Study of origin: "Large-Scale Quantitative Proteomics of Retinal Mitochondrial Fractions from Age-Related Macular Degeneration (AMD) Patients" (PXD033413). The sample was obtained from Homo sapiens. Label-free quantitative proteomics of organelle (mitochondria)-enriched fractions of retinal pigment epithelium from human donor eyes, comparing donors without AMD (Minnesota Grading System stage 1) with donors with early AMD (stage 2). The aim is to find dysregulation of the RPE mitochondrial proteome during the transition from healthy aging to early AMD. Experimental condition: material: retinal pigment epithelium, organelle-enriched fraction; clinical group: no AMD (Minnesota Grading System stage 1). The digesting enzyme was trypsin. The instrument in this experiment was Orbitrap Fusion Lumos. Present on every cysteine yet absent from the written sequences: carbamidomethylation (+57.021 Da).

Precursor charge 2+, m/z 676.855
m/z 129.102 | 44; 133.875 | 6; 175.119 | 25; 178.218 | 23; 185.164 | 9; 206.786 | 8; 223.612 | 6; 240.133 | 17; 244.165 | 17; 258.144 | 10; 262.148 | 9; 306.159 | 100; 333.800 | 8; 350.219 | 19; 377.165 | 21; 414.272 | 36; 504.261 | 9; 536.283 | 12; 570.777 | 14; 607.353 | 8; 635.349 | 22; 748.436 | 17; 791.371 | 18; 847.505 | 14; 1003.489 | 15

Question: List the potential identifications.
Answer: VLHGEVIVEKDD - 99%

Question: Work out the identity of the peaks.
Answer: 185.164 -> a2; 350.219 -> b3; 377.165 -> y3; 536.283 -> b5; 570.777 -> y10(2+); 607.353 -> a6; 635.349 -> b6; 748.436 -> b7; 847.505 -> b8; 1003.489 -> y9

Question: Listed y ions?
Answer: y3, y9 and y10.